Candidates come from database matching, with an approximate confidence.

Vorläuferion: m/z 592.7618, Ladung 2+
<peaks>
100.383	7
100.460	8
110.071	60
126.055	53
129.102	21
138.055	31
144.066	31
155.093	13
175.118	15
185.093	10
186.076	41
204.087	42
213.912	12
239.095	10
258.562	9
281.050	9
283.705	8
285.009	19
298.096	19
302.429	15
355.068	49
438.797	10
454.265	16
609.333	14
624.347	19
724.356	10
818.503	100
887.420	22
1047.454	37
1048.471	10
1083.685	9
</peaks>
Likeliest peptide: HC(cam)YDGYTLR
Confidence: 0.99
Also possible: none
PTMs: carbamidomethylation on C2
Elemental formula: C51H73N15O16S
Calculated mass: 1183.5080 Da
Precursor error: +0.8 ppm
Bond coverage: 5 of 8
Protein's organism: Homo sapiens
Precursor neutral mass: 1183.509 Da
Specificity: one end was not made by the enzyme
Order taken from the database: G5-L8
Peaks accounted for: y1 175.118 | y5 609.333 | y6 724.356 | y7 887.420 | y8 1047.454 | b2 298.096 | imm(H) 110.071

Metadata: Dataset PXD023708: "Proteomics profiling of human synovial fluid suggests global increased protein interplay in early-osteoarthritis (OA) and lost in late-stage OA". Material from Homo sapiens was analysed. Sample conditions: material: synovial fluid; clinical group: knee osteoarthritis. Digest: trypsin. How were the spectra acquired? On Q Exactive HF-X, using HCD.